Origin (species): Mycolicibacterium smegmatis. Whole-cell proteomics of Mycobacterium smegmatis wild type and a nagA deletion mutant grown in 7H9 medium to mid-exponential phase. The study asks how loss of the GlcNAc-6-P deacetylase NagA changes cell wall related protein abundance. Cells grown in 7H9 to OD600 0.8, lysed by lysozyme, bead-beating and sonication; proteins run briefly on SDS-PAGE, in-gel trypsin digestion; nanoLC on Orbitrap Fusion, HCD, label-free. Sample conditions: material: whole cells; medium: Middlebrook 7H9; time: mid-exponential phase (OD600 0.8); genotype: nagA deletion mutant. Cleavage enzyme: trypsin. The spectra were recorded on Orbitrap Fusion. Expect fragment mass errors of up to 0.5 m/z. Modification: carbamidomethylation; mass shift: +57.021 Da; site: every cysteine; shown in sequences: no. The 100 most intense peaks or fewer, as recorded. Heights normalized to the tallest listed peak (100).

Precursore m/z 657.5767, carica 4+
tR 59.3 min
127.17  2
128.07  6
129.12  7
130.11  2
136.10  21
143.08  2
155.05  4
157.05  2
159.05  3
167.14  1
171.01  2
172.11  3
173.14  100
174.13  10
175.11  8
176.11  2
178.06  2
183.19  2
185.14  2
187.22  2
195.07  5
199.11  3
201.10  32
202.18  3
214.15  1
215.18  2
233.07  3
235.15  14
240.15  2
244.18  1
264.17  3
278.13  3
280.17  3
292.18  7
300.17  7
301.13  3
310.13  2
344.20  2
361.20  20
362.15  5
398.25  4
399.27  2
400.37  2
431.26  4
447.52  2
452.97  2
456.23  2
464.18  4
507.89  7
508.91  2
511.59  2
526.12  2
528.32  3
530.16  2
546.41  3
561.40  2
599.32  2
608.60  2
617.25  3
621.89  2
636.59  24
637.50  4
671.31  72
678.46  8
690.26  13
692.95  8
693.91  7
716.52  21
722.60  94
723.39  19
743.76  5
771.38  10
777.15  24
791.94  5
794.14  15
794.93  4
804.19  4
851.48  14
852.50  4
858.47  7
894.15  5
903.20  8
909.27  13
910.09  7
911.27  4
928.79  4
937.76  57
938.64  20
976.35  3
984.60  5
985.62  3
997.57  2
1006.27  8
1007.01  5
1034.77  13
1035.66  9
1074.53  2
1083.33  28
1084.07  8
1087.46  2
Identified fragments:
361.20  y2
858.47  y7
636.59  y11^2
692.95  y12^2
794.14  y14^2
851.48  y15^2
909.27  y16^2
937.76  y17^2
1006.27  y18^2
671.31  y18^3
1034.77  y19^2
690.26  y19^3
1083.33  y20^2
722.60  y20^3
777.15  y21^3
201.10  b2
300.17  b3
617.25  b6
599.32  b6-H2O
173.14  a2
136.10  imm. Y
159.05  imm. W
362.15  y2 isotope
Best hit: TVVYPGHGDDTTLGAERPSLAEWR, 0.99
Elemental formula: C115H175N33O38
Mass error: +0.0 ppm
Bonds covered: 13 of 23
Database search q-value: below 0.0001
Neutral mass: 2626.278 Da